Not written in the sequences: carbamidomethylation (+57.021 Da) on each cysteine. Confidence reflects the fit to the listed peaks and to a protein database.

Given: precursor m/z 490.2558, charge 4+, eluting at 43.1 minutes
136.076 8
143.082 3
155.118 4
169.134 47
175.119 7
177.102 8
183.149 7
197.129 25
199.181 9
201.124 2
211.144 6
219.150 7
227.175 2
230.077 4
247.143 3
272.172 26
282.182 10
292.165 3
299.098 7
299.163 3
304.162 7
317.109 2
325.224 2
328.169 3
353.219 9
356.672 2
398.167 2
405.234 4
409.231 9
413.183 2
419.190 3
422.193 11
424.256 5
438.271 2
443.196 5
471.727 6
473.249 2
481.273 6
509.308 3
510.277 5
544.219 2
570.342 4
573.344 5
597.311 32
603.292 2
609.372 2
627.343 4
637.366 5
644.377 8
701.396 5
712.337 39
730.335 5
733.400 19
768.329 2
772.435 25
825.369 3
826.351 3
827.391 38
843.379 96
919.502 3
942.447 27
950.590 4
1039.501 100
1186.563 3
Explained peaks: {"175.119": "y1", "272.172": "y2", "409.231": "y3", "510.277": "y4", "597.311": "y5", "712.337": "y6", "356.672": "y6^2", "843.379": "y7", "422.193": "y7^2", "942.447": "y8", "471.727": "y8^2", "1039.501": "y9", "1186.563": "y10", "292.165": "b2", "573.344": "b5", "644.377": "b6", "772.435": "b8", "919.502": "b9", "825.369": "y7-18", "826.351": "y7-17", "143.082": "int(AA)", "169.134": "int(PV-28)", "183.149": "int(PL-28)", "197.129": "int(PV)", "211.144": "int(PL)", "282.182": "int(PLA)", "328.169": "int(PVM)", "353.219": "int(PLAA)", "424.256": "int(PLAAA)", "443.196": "int(PVMD)", "136.076": "immonium Y"}
What it could be:
* YKPLAAAGFPVMDSTHPR 98%
PTMs: none
Molecular formula: C89H136N24O24S
Error: +3.1 ppm
Explained intensity: 75%
Bonds covered: 13 of 17
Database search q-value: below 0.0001
Protein match: Uncharacterized protein (SMACR_07351, A0A8S8ZNR5)
Taxon: Sordaria macrospora

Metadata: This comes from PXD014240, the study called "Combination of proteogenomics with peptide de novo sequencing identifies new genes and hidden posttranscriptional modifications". Origin (species): Sordaria macrospora. Sample conditions: strain: R19027 (wild type); genotype: wild type; genome: PRJNA391581; material: mycelium; time: 7 days; medium: BMM liquid medium; method: trypsin digestion, pH 8. Digestion: trypsin.